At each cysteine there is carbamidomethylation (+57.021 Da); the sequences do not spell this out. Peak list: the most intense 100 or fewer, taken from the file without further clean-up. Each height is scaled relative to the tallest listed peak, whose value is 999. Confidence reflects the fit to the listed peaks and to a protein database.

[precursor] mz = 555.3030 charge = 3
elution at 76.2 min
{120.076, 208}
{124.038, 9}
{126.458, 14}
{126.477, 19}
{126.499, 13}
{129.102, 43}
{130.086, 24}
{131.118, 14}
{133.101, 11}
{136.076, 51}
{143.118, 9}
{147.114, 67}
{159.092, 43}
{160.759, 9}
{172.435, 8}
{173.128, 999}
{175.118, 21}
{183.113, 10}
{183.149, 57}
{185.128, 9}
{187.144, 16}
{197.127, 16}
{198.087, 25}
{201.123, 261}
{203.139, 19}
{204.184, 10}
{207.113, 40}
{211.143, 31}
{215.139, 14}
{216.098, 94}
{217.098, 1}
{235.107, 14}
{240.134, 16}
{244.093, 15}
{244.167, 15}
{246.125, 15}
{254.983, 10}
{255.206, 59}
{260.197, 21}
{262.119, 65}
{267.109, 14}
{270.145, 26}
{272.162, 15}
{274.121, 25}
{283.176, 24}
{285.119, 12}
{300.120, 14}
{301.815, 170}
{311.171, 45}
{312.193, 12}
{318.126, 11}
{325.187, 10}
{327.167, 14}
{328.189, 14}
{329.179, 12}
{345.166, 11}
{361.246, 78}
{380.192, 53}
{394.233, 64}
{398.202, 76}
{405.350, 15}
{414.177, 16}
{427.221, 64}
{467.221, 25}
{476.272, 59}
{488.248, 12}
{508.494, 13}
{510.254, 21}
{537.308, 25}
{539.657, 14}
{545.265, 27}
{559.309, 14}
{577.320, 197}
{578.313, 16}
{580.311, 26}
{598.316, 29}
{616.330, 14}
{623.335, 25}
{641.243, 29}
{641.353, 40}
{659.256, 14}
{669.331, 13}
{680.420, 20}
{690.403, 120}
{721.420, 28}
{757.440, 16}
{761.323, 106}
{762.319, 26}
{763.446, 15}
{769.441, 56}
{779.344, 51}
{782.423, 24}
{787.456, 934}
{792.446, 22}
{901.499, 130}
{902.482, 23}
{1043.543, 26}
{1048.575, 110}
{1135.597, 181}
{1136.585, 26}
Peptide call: SIAGSLSFNPLTDTLK - 0.99
Theoretical neutral mass: 1662.8829 Da | Mass error: +2.6 ppm | Backbone bonds with an ion: 13 of 15 | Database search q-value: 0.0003 | From protein: Aconitate hydratase, mitochondrial (SMACR_03518, A0A8S9A201) | Protein's organism: Sordaria macrospora | Measured neutral mass: 1662.887 Da | Cleavage: one end was not made by the enzyme | Order not shown by the fragments: S1-I2, S5-L6
Peak identities: 129.102 y1-H2O; 130.086 y1-NH3; 147.114 y1; 173.128 a2; 183.113 b2-H2O; 183.149 internal-PL-CO; 185.128 internal-IA; 187.144 internal-LT-CO; 197.127 internal-LT-H2O; 198.087 internal-AGS-H2O; 201.123 b2; 207.113 internal-SF-CO; 211.143 internal-PL; 215.139 internal-LT; 216.098 internal-AGS; 217.098 internal-SF-H2O; 235.107 internal-SF; 244.167 a3; 260.197 y2; 262.119 internal-FN; 272.162 b3; 311.171 b4-H2O; 312.193 internal-PLT; 325.187 internal-NPL; 329.179 b4; 361.246 y3; 394.233 y7++; 398.202 b5-H2O; 427.221 internal-PLTD; 476.272 y4; 559.309 y5-H2O; 577.320 y5; 598.316 b7-H2O; 616.330 b7; 641.353 internal-PLTDTL; 690.403 y6; 769.441 y7-H2O; 787.456 y7; 901.499 y8; 1048.575 y9; 1135.597 y10

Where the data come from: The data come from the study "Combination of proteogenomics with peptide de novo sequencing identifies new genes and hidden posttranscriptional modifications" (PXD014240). The sample comes from Sordaria macrospora. Conditions of this sample: strain: R19027 (wild type); genotype: wild type; genome: PRJNA391581; material: mycelium; time: 7 days; medium: BMM liquid medium; method: trypsin digestion, pH 8. Enzyme: trypsin.